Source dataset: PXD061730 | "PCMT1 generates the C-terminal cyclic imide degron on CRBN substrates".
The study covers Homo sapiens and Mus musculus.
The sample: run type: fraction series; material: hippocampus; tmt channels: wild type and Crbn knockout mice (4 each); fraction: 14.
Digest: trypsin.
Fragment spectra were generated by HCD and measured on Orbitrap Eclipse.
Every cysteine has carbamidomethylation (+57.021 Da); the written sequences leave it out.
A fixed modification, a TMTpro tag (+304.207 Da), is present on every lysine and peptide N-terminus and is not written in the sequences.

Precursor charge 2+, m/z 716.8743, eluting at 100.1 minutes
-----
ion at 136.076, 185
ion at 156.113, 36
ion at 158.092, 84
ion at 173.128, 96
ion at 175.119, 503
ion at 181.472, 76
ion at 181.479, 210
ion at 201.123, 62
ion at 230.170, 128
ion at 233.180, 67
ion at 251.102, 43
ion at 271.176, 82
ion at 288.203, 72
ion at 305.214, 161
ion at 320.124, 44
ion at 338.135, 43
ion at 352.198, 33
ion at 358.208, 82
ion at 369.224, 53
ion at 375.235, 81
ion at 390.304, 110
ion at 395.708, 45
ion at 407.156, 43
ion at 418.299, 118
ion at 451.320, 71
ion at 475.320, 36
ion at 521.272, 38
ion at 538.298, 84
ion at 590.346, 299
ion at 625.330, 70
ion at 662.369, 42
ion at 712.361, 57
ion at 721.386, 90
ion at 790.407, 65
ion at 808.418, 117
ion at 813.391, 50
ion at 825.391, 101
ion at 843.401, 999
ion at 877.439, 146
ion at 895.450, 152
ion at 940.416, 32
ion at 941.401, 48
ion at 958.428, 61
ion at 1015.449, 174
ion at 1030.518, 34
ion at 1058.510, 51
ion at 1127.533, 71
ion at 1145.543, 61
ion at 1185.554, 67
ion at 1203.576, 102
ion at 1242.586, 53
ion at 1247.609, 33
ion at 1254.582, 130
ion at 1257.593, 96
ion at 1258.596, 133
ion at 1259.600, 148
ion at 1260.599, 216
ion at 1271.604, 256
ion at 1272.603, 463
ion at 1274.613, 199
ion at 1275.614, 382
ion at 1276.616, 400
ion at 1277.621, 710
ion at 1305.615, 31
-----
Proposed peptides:
* LGDMSSYSIR: 99%
Monoisotopic mass: 1431.7353 Da; Precursor error: -0.8 ppm; Share of listed intensity explained: 52%; Cleavages seen: 9 of 9; Order not shown by the fragments: none
Peak labels: Y immonium (136.076) | y1-NH3 (158.092) | internal SI-CO (173.128) | y1 (175.119) | internal SI (201.123) | internal SY (251.102) | y2-NH3 (271.176) | y2 (288.203) | cleaved tag (305.214) | internal SSY-H2O (320.124) | internal SSY (338.135) | y3-NH3 (358.208) | y3 (375.235) | a1 (390.304) | b1 (418.299) | b2 (475.320) | y4-NH3 (521.272) | y4 (538.298) | b3 (590.346) | y5 (625.330) | y6 (712.361) | b4 (721.386) | b5-H2O (790.407) | b5 (808.418) | y7-H2O (825.391) | y7 (843.401) | b6-H2O (877.439) | b6 (895.450) | y8-H2O (940.416) | y8-NH3 (941.401) | y8 (958.428) | y9 (1015.449) | a7 (1030.518) | b7 (1058.510) | b8-H2O (1127.533) | b8 (1145.543)